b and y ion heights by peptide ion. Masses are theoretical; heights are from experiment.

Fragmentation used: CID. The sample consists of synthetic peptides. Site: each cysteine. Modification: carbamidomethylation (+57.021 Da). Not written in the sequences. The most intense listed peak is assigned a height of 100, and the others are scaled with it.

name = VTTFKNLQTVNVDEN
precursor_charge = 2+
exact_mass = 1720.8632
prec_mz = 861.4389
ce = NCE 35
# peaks
377.1303	14 "y(3)"
402.7343	2 "b(7)++"
449.2395	2 "b(4)"
476.1987	6 "y(4)"
577.3344	3 "b(5)"
590.2416	50 "y(5)"
623.8431	8 "b(11)++"
673.3774	23 "b(12)++"
689.3101	22 "y(6)"
691.3774	10 "b(6)"
710.8570	14 "y(12)++"
730.8908	15 "b(13)++"
761.3808	15 "y(13)++"
790.3577	38 "y(7)"
795.4121	93 "b(14)++"
804.4614	69 "b(7)"
811.9047	20 "y(14)++"
918.4163	17 "y(8)"
932.5200	42 "b(8)"
1031.5004	7 "y(9)"
1033.5676	23 "b(9)"
1132.6361	100 "b(10)"
1145.5433	6 "y(10)"
1246.6790	16 "b(11)"
1273.6383	2 "y(11)"
1345.7474	30 "b(12)"
1420.7067	2 "y(12)"
1460.7744	5 "b(13)"
1521.7544	1 "y(13)"

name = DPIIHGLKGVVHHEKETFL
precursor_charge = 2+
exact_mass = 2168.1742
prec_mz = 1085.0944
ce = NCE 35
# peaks
576.3140	2 "b(5)"
637.3555	3 "y(5)"
746.4196	3 "b(7)"
766.3981	3 "y(6)"
830.9677	4 "b(15)++"
865.9705	7 "y(15)++"
874.5145	3 "b(8)"
895.4890	2 "b(16)++"
903.4570	6 "y(7)"
922.5125	6 "y(16)++"
946.0129	4 "b(17)++"
979.0545	4 "y(17)++"
1019.5471	11 "b(18)++"
1027.5809	100 "y(18)++"
1030.6044	4 "b(10)"
1040.5160	7 "y(8)"
1129.6729	4 "b(11)"
1139.5844	3 "y(9)"
1238.6528	1 "y(10)"
1266.7317	4 "b(12)"
1295.6743	8 "y(11)"
1403.7906	3 "b(13)"
1423.7692	3 "y(12)"
1532.8333	2 "b(14)"
1536.8533	1 "y(13)"
1593.8748	6 "y(14)"
1730.9337	3 "y(15)"

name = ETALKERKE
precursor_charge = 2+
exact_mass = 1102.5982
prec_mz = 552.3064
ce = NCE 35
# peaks
276.1554	2 "y(2)"
302.1347	2 "b(3)"
345.2007	2 "y(5)++"
401.7427	2 "y(6)++"
414.7323	6 "b(7)++"
415.2187	3 "b(4)"
432.2565	6 "y(3)"
437.2613	10 "y(7)++"
478.7798	38 "b(8)++"
487.7851	24 "y(8)++"
543.3137	100 "b(5)"
561.2991	8 "y(4)"
672.3563	3 "b(6)"
689.3940	18 "y(5)"
802.4781	5 "y(6)"
828.4574	3 "b(7)"
873.5153	2 "y(7)"
956.5524	1 "b(8)"

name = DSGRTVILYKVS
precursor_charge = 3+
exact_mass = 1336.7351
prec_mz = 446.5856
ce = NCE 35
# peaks
203.0663	7 "b(2)"
248.6419	5 "y(4)++"
305.1840	48 "y(5)++"
308.6561	49 "b(6)++"
333.2133	9 "y(3)"
361.7260	43 "y(6)++"
365.1981	90 "b(7)++"
411.2602	4 "y(7)++"
416.1888	3 "b(4)"
421.7402	89 "b(8)++"
496.2766	97 "y(4)"
503.2718	5 "b(9)++"
517.2365	3 "b(5)"
539.8346	1 "y(9)++"
567.3193	5 "b(10)++"
568.3453	34 "y(10)++"
609.3607	100 "y(5)"
611.8613	7 "y(11)++"
616.3049	75 "b(6)"
722.4447	37 "y(6)"
729.3890	32 "b(7)"
842.4730	2 "b(8)"

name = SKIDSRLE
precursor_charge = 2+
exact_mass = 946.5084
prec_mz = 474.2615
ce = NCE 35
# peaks
148.0604	5 "y(1)"
216.1343	37 "b(2)"
252.6425	2 "y(4)++"
261.1445	5 "y(2)"
310.1559	1 "y(5)++"
329.2183	22 "b(3)"
344.1928	3 "b(6)++"
400.7349	19 "b(7)++"
417.2456	8 "y(3)"
430.7455	16 "y(7)++"
444.2453	19 "b(4)"
504.2776	34 "y(4)"
619.3046	58 "y(5)"
687.3784	8 "b(6)"
732.3887	100 "y(6)"
800.4625	5 "b(7)"

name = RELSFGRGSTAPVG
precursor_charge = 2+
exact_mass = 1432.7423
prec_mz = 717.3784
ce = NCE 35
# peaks
272.1605	50 "y(3)"
286.1510	14 "b(2)"
343.1976	5 "y(4)"
399.2350	14 "b(3)"
401.2143	9 "y(9)++"
423.7327	36 "b(7)++"
444.2453	9 "y(5)"
452.2434	14 "b(8)++"
486.2671	14 "b(4)"
495.7594	14 "b(9)++"
531.2773	5 "y(6)"
546.2833	50 "b(10)++"
574.8066	14 "y(12)++"
581.8018	68 "b(11)++"
588.2988	14 "y(7)"
630.3282	41 "b(12)++"
633.3355	18 "b(5)"
639.3279	9 "y(13)++"
679.8624	100 "b(13)++"
690.3569	36 "b(6)"
801.4213	14 "y(9)"
846.4581	18 "b(7)"
948.4897	18 "y(10)"
1035.5217	27 "y(11)"
1148.6058	77 "y(12)"
1259.6492	14 "b(12)"
1277.6484	50 "y(13)"

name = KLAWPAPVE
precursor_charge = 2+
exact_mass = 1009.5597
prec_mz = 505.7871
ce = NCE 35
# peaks
148.0604	11 "y(1)"
242.1863	4 "b(2)"
247.1288	6 "y(2)"
298.6814	1 "b(5)++"
313.2234	14 "b(3)"
334.2000	2 "b(6)++"
344.1816	100 "y(3)"
382.7263	33 "b(7)++"
415.2187	7 "y(4)"
432.2605	26 "b(8)++"
499.3027	80 "b(4)"
512.2715	29 "y(5)"
596.3555	4 "b(5)"
667.3926	86 "b(6)"
698.3508	20 "y(6)"
764.4454	6 "b(7)"
769.3879	5 "y(7)"
863.5138	87 "b(8)"
882.4720	1 "y(8)"

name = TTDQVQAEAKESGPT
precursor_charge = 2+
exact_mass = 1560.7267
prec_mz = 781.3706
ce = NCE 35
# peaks
274.1397	12 "y(3)"
318.1296	6 "b(3)"
345.1768	4 "y(7)++"
361.1718	11 "y(4)"
409.6982	2 "y(8)++"
446.1881	4 "b(4)"
490.2144	13 "y(5)"
509.2460	5 "y(10)++"
545.2566	13 "b(5)"
601.2884	4 "b(11)++"
618.3093	84 "y(6)"
644.8044	6 "b(12)++"
673.3151	39 "b(6)"
680.3230	1 "y(13)++"
689.3464	100 "y(7)"
721.8416	48 "b(14)++"
730.8468	4 "y(14)++"
744.3522	33 "b(7)"
818.3890	71 "y(8)"
873.3948	35 "b(8)"
889.4261	86 "y(9)"
944.4319	47 "b(9)"
1017.4847	32 "y(10)"
1072.5270	19 "b(10)"
1116.5531	1 "y(11)"
1201.5696	45 "b(11)"
1244.6117	11 "y(12)"
1288.6016	54 "b(12)"
1345.6230	64 "b(13)"

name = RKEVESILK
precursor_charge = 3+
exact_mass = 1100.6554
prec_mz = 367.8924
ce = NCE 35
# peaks
130.6021	46 "y(2)++"
143.1053	1 "b(2)++"
147.1128	57 "y(1)"
207.6266	10 "b(3)++"
230.6601	2 "y(4)++"
257.1608	31 "b(4)++"
260.1969	30 "y(2)"
285.2033	26 "b(2)"
295.1814	1 "y(5)++"
321.6821	21 "b(5)++"
344.7156	8 "y(6)++"
373.2809	6 "y(3)"
414.2459	29 "b(3)"
421.7402	50 "b(7)++"
460.3130	100 "y(4)"
473.2844	2 "y(8)++"
478.2822	33 "b(8)++"
513.3143	17 "b(4)"
589.3555	47 "y(5)"
642.3569	16 "b(5)"
688.4240	8 "y(6)"
729.3890	6 "b(6)"
817.4666	2 "y(7)"
842.4730	25 "b(7)"

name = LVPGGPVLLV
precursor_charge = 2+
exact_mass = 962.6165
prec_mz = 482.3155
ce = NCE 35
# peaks
213.1598	36 "b(2)"
231.1703	18 "y(2)"
310.2125	2 "b(3)"
344.2544	14 "y(3)"
367.2340	24 "b(4)"
424.2554	100 "b(5)"
443.3228	4 "y(4)"
521.3082	8 "b(6)"
540.3755	6 "y(5)"
597.3970	3 "y(6)"
620.3766	16 "b(7)"
654.4185	2 "y(7)"
733.4607	39 "b(8)"
751.4713	65 "y(8)"
846.5447	55 "b(9)"